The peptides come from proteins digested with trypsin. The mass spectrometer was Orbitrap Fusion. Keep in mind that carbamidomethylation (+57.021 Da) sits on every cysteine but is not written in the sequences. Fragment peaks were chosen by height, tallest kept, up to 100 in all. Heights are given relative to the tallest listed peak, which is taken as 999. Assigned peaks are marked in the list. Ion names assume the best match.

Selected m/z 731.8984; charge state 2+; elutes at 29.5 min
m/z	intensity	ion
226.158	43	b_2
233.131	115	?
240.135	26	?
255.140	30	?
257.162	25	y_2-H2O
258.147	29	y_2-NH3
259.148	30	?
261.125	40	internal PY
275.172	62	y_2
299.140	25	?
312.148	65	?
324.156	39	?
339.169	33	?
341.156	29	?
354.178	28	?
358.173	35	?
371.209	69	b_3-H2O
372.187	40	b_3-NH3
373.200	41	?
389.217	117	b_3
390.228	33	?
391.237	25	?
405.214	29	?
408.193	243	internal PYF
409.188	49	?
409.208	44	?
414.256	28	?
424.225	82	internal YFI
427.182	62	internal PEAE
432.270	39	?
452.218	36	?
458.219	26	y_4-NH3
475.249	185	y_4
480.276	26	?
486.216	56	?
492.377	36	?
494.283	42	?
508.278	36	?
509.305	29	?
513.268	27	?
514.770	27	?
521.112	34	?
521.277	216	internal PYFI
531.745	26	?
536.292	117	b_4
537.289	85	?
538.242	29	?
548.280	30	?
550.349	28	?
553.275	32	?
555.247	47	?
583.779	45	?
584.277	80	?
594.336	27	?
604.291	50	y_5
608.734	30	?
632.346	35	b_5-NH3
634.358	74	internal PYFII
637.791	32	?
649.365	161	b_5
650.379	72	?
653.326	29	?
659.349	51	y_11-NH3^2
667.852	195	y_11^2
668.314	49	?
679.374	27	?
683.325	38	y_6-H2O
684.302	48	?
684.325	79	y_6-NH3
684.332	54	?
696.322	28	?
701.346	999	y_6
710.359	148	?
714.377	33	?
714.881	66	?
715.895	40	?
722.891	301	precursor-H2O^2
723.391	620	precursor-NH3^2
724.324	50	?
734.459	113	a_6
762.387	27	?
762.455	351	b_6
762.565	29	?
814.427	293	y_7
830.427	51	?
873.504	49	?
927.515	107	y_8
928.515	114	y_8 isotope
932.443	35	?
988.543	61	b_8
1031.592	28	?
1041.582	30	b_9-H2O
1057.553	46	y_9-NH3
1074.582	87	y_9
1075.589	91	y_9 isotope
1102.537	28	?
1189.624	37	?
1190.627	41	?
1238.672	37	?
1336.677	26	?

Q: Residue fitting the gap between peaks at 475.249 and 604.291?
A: Here the gap is 129.042, a match for glutamate (E) with its residue mass of 129.043.

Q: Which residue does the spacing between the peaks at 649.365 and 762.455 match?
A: The gap comes to 113.090. The residue that fits is leucine or isoleucine (L/I), residue mass 113.084.

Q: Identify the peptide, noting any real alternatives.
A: KPYFIIPEAEQK, probability 0.99

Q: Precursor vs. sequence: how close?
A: The error is -3.1 ppm relative to the theoretical m/z of 731.9007.

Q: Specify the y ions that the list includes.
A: y2, y4, y5, y6, y7, y8, y9 and y11.

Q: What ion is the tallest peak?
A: It is y_6 at m/z 701.346: the last 6 residues (PEAEQK), charge 1+.

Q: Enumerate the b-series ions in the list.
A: b2, b3, b4, b5, b6 and b8.